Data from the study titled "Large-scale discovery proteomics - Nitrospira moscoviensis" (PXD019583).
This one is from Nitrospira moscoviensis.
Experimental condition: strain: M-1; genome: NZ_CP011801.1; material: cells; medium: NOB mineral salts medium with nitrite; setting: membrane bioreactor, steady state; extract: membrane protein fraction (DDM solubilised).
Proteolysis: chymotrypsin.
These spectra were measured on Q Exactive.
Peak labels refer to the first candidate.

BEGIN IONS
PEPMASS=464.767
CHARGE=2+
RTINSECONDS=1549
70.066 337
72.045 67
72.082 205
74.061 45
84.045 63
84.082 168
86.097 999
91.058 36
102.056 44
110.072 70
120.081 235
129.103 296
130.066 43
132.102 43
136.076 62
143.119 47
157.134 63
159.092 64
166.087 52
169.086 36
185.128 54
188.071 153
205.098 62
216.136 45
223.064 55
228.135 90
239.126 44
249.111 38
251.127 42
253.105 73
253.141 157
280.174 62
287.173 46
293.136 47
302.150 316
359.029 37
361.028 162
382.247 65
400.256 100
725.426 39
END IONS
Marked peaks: none made
Shortlist: no confident match